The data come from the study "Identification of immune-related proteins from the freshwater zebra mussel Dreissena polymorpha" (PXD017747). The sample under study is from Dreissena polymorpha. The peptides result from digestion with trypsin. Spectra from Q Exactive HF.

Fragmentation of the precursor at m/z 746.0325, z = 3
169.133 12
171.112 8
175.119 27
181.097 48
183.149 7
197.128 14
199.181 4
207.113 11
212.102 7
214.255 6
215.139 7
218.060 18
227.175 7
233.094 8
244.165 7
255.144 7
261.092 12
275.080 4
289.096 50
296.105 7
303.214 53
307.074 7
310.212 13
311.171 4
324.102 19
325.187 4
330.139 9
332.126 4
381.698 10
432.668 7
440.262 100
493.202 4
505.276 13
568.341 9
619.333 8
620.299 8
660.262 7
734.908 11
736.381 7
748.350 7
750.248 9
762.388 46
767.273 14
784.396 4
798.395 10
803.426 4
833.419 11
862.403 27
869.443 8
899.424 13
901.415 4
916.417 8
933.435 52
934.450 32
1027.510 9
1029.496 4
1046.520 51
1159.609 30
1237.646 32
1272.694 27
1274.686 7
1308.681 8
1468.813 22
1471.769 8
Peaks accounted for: y1 at 175.119, a2 at 233.094, b2 at 261.092, b3 at 332.126, y6^2+ at 381.698, b6 at 660.262, y6 at 762.388, y7 at 833.419, b8 at 901.415
Hits:
1) MEAQAELQVSSQTAPTFNQR | 0.90
Mods: none
Chemical formula: C93H150N28O34S
Calculated monoisotopic mass: 2235.0590 Da
Precursor error: +7.5 ppm
Matched intensity: 13%
Bonds covered: 7 of 19
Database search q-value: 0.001
Protein match: Peroxidasin (DPMN_039541, A0A9D4CW58)
Taxon: Dreissena polymorpha
Precursor neutral mass: 2235.076 Da